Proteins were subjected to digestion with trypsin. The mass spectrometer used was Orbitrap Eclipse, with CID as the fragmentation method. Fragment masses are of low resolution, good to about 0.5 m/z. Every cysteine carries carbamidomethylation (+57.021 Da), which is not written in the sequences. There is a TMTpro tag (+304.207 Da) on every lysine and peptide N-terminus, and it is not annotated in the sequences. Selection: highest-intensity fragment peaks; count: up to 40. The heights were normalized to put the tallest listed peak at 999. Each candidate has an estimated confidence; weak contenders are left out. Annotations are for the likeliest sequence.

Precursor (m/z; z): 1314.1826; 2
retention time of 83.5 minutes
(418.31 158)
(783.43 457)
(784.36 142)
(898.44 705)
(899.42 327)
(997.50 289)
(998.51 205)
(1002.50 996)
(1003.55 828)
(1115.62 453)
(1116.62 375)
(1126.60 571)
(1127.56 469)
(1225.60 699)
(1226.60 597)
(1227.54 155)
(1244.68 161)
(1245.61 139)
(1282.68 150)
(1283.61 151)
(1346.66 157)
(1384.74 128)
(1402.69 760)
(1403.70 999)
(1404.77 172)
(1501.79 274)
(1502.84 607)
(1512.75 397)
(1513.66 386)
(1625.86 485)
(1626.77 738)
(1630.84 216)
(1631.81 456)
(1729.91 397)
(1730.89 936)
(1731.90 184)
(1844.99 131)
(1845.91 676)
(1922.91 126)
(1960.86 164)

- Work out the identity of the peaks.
  y9: 1002.50
y10 +L: 1115.62
y11 +E: 1244.68
y13 +GT: 1402.69
y14 +V: 1501.79
y15 +E: 1630.84
y16 +V: 1729.91
y17 +D: 1844.99
b1 +I: 418.31
b4 +SYD: 783.43
b5 +D: 898.44
b6 +V: 997.50
b7 +E: 1126.60
b8 +V: 1225.60
b9 +G: 1282.68
b11 +TE: 1512.75
b12 +L: 1625.86
y13-18: 1384.74
b4 13C: 784.36
b5 13C: 899.42
b6 13C: 998.51
y10 13C: 1116.62
b7 13C: 1127.56
b8 13C: 1226.60
y11 13C: 1245.61
b9 13C: 1283.61
b11 13C: 1513.66

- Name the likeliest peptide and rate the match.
  ISYDDVEVGTELPAQSFPVTR
Assignment confidence: almost certain

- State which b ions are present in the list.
  b1, b4, b5, b6, b7, b8, b9, b11 and b12.

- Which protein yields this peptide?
  MaoC family protein (KY5_4770, A0A291QDZ2), residues 5 to 25.

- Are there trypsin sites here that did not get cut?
  Count: 0.

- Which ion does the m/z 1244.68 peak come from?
  mz=1244.68; ion=y11; description=the last 11 residues (ELPAQSFPVTR), charge 1+